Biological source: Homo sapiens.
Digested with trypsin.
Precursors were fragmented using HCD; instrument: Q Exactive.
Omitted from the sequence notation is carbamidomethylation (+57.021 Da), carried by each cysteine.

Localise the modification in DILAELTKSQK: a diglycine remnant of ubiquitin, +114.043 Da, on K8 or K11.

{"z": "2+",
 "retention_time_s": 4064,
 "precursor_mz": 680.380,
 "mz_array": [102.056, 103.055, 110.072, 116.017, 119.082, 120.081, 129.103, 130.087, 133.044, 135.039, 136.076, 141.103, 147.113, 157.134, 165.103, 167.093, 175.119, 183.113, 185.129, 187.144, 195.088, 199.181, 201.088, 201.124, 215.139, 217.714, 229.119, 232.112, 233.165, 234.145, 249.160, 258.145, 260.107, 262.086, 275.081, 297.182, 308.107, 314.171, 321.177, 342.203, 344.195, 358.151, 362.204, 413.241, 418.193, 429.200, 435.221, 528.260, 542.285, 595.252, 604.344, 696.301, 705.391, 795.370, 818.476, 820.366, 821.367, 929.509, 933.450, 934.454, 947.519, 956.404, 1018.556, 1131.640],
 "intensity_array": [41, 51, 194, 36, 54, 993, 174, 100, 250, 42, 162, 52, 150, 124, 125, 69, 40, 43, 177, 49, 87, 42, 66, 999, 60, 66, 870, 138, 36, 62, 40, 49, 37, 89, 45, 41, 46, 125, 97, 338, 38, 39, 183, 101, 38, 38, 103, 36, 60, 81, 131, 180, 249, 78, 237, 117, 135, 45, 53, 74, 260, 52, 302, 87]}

What is seen for y1 at 147.113 and y3 at 362.204 fits K8 and does not fit K11. Modification site K8, peptide DILAELTK[+114.0429]SQK.

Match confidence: 99%
Explained peaks: 102.06 (imm(E)) | 129.10 (y1-H2O) | 130.09 (y1-NH3) | 147.11 (y1) | 157.13 (internal LA-CO) | 185.13 (internal LA) | 187.14 (internal LT-CO) | 201.09 (internal AE) | 201.12 (a2) | 215.14 (internal LT) | 229.12 (b2) | 258.15 (y2-NH3) | 314.17 (internal LAE) | 342.20 (b3) | 344.20 (y3-H2O) | 362.20 (y3) | 413.24 (b4) | 542.29 (b5) | 604.34 (y4) | 705.39 (y5) | 818.48 (y6) | 929.51 (y7-H2O) | 947.52 (y7) | 1018.56 (y8) | 1131.64 (y9)
Looks chimeric with: LYGHGYEIFCVTCNSSK/3 at m/z 678.97, with 234.15 (y2) | 321.18 (y3) | 435.22 (y4) | 528.26 (b5) | 595.25 (y5) | 696.30 (y6) | 795.37 (y7) | 820.37 (b7) | 933.45 (b8)